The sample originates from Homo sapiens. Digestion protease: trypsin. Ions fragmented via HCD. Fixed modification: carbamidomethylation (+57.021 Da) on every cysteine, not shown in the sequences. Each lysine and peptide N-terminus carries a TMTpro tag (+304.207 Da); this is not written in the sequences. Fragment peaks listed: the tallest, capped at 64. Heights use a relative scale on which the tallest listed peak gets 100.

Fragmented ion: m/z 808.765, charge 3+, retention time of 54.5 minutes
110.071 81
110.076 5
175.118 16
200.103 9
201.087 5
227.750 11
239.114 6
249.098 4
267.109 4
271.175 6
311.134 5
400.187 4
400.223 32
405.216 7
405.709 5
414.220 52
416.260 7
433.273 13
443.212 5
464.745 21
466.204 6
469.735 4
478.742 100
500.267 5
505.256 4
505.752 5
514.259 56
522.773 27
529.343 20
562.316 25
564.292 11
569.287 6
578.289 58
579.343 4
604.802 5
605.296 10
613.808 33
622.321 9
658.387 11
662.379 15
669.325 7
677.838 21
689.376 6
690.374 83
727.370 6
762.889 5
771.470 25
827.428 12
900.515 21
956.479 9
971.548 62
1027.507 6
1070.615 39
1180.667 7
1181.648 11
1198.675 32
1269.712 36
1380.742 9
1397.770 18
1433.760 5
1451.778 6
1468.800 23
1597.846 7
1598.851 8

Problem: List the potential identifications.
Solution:
1) QEQHEAQAQVAELELQLR (prob. 99%)

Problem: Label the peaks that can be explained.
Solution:
110.071 immonium H
175.118 y1
200.103 int. AQ
201.087 int. EA
239.114 int. HE-CO
249.098 int. HE-H2O
267.109 int. HE
271.175 y2-NH3
405.216 b4-H2O^2
405.709 b4-NH3^2
414.220 b4^2
416.260 y3
433.273 b1
443.212 int. AELE
466.204 int. QHEA
469.735 b5-H2O^2
478.742 b5^2
505.256 b6-H2O^2
505.752 b6-NH3^2
514.259 b6^2
529.343 y4
562.316 b2
569.287 b7-H2O^2
578.289 b7^2
604.802 b8-H2O^2
605.296 b8-NH3^2
613.808 b8^2
658.387 y5
662.379 a3
669.325 b9-NH3^2
677.838 b9^2
690.374 b3
727.370 b10^2
762.889 b11^2
771.470 y6
827.428 b4
900.515 y7
956.479 b5
971.548 y8
1027.507 b6
1070.615 y9
1180.667 y10-H2O
1181.648 y10-NH3
1198.675 y10
1269.712 y11
1380.742 y12-NH3
1397.770 y12
1451.778 y13-NH3
1468.800 y13
1597.846 y14
1598.851 y14 isotope

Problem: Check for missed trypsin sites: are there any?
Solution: No.